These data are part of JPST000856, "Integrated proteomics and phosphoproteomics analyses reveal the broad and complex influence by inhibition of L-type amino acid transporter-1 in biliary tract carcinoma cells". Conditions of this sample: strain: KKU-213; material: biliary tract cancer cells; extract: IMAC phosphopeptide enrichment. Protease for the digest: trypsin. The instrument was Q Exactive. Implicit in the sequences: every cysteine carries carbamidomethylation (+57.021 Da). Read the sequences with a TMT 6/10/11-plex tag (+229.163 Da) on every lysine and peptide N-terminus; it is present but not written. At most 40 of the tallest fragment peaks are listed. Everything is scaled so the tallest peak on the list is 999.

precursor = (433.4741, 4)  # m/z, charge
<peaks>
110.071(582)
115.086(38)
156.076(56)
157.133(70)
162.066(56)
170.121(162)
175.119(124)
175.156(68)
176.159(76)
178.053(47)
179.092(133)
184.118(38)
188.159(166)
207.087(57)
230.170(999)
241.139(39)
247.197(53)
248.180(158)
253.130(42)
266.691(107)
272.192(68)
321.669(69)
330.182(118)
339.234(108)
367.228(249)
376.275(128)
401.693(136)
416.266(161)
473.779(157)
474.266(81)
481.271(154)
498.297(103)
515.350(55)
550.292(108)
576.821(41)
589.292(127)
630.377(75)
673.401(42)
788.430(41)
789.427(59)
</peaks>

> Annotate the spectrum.
230.170 (intact tag), 110.071 (Imm-H), 367.228 (b1), 416.266 (y5²⁺), 473.779 (y6²⁺), 481.271 (b2), 401.693 (b5-H3PO4²⁺), 376.275 (y1), 550.292 (b3-H3PO4), 339.234 (a1), 266.691 (y2²⁺), 630.377 (y3-NH3), 515.350 (y2-NH3), 576.821 (y8-H3PO4²⁺), 241.139 (b2²⁺), 184.118 (b1²⁺)

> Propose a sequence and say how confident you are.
{"HNS[+79.9663]HDALDRK": "secure"}

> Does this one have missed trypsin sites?
The number of missed sites is 1: after R9.

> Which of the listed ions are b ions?
b1 and b2.

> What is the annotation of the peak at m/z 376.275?
The peak at m/z 376.275 is assigned to y1, which represents the last residue (K), charge 1+.

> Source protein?
Sciellin (SCEL, O95171), residues 66 to 75.